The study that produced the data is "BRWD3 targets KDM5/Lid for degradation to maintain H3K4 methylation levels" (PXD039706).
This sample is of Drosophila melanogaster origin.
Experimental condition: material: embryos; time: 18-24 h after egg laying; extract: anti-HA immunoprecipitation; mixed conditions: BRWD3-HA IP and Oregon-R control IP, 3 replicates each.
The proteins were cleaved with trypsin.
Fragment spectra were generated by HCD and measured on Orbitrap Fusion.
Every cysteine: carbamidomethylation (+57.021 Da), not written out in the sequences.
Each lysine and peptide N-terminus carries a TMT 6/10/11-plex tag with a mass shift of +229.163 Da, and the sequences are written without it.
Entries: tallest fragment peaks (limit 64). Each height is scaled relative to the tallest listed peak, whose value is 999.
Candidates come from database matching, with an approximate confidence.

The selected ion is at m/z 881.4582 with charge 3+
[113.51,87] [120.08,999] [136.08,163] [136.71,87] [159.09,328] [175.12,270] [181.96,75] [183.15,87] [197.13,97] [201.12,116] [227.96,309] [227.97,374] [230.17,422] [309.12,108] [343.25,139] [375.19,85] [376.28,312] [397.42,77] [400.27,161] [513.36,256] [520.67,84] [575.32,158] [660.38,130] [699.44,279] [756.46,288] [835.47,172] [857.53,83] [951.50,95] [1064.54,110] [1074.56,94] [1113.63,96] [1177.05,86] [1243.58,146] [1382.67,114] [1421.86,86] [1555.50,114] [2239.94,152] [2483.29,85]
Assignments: 175.12 (y1), 575.32 (y5), 835.47 (y7), 1064.54 (y9), 1382.67 (y12), 343.25 (b1), 400.27 (b2), 513.36 (b3), 699.44 (b4), 756.46 (b5), 1113.63 (b9), 120.08 (imm. F), 159.09 (imm. W), 230.17 (cleaved tag)
Putative IDs:
* LGLWGQGTAFGNFNDFITAVER - 99%
Theoretical neutral mass: 2641.3492 Da | Taxon: Drosophila melanogaster | Measured neutral mass: 2641.353 Da